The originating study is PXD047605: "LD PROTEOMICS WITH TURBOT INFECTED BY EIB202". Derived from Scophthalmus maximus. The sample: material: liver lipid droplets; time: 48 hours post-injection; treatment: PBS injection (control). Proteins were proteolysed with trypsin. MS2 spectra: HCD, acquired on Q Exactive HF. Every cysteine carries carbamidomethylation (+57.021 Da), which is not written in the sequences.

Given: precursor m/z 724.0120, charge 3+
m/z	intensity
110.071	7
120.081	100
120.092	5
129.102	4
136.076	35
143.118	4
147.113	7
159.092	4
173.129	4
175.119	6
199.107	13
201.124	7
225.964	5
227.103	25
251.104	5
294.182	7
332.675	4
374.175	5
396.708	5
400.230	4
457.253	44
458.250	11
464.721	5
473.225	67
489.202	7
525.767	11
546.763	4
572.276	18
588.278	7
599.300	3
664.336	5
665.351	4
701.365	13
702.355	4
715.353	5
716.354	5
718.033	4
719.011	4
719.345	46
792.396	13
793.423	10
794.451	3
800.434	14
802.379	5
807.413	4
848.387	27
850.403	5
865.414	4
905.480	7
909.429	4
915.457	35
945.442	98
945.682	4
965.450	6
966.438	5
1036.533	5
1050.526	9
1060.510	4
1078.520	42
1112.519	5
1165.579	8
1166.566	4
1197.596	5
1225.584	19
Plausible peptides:
  ISYSHLVDYFPEFDGPQR, 99%
Modifications: none
Elemental formula: C101H140N24O30
Calculated mass: 2169.0167 Da
Matched intensity: 76%
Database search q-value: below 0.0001
Neutral mass: 2169.014 Da
Residues the ladder does not order: I1-S2, Y3-H5, P16-Q17
Peak identities: 175.119 y(1) +R, 400.230 y(3) +PQ, 457.253 y(4) +G, 572.276 y(5) +D, 719.345 y(6) +F, 848.387 y(7) +E, 945.442 y(8) +P, 473.225 y(8)^2+, 546.763 y(9)^2+ +F, 201.124 b(2) +IS, 588.278 b(5) +YSH, 701.365 b(6) +L, 800.434 b(7) +V, 915.457 b(8) +D, 1078.520 b(9) +Y, 1225.584 b(10) +F, 1060.510 b(9)-18, 173.129 a(2), 1050.526 a(9), 1197.596 a(10), 199.107 internal PE-28, 227.103 internal PE, 251.104 internal SY, 110.071 imm. H, 120.081 imm. F, 136.076 imm. Y
Likely also present: LHDINAQLVEDQGFLDTLK, 3+, precursor 723.71. Ions: 147.113 y(1), 792.396 b(7), 905.480 b(8), 1036.533 y(9), 1165.579 y(10)